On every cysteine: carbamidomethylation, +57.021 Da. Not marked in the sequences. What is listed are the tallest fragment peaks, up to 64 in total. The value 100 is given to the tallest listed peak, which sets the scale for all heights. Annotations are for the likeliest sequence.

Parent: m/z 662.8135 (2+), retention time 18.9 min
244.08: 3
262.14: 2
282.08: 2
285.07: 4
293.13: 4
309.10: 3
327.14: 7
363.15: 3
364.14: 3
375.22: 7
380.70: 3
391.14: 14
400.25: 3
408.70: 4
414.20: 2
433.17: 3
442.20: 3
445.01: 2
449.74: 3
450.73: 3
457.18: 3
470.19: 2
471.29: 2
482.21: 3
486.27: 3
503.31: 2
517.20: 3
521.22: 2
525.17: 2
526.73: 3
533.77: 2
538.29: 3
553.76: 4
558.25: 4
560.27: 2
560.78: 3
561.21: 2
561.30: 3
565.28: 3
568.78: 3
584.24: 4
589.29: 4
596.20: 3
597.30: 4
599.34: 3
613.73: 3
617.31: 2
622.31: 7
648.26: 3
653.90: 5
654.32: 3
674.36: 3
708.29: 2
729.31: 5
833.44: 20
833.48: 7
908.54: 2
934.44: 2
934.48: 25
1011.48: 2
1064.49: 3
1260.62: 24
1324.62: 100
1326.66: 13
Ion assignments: y(3) +LDK (375.22), y(7) (833.44), y(8) +T (934.48), y(9)++ +W (560.78), y(10)++ +G (589.29), b(3) +M(ox)GW (391.14), b(5)-H2O (561.21), a(3) (363.15), prec (1324.62)
Plausible peptides:
1. M(ox)GWTSQDKLDK | 98%
Mods: oxidation on M1
Chemical formula: C56H89N15O20S
Calculated mass: 1323.6129 Da
Precursor error: -0.3 ppm
Intensity explained: 47%
Bond coverage: 5 of 10
Protein's organism: Brucella abortus
Measured neutral mass: 1323.612 Da
Order not shown by the fragments: S5-K8, L9-K11

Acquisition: Biological source: Brucella abortus. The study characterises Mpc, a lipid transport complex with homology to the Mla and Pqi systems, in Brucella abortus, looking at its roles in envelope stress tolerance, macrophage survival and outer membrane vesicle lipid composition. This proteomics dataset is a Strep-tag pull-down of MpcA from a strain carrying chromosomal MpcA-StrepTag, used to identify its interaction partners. Recorded for this sample: material: cell lysate; extract: Strep-tag affinity pull-down of MpcA (MagStrep XT beads). The protein sample was treated with trypsin for digestion. The mass spectrometer was timsTOF Pro.